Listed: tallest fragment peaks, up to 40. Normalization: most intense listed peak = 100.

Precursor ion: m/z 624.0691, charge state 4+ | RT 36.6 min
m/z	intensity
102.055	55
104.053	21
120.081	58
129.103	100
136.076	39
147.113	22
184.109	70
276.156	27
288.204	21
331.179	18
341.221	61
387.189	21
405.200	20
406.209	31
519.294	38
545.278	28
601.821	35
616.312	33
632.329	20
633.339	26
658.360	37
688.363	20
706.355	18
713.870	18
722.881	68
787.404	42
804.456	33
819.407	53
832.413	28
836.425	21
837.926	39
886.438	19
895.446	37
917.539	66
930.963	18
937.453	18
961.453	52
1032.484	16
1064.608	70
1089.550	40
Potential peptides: {"KYNLNADTEELIKEAENIEEK": "99%"}
Calculated monoisotopic mass: 2492.2282 Da
Precursor mass error: +7.6 ppm
Intensity explained: 66%
Cleavages seen: 16 of 20
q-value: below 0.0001
Peak assignments:
E immonium 102.06
y1-H2O 129.10
Y immonium 136.08
y1 147.11
y2 276.16
y3-H2O 387.19
y3 405.20
b3 406.21
b4 519.29
y9²⁺ 545.28
y10²⁺ 601.82
b5-NH3 616.31
y5 632.33
b5 633.34
y11²⁺ 658.36
y12-H2O²⁺ 713.87
y12²⁺ 722.88
y13²⁺ 787.40
b7 819.41
y7 832.41
y14²⁺ 837.93
y15-H2O²⁺ 886.44
y15²⁺ 895.45
y16²⁺ 930.96
y8 961.45
b9-NH3 1032.48
y9 1089.55

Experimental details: Organisms in this study: Nitratidesulfovibrio vulgaris str. Hildenborough and Methanococcus maripaludis S2. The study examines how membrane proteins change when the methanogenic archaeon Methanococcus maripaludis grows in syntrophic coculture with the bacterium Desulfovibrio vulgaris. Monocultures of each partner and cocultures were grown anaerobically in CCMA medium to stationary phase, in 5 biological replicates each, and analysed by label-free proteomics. Conditions of this sample: material: whole cells; medium: CCMA medium, anaerobic, 37 °C; time: stationary phase. Enzyme: trypsin. The measurements used Orbitrap Exploris 480 as the mass spectrometer and HCD for fragmentation.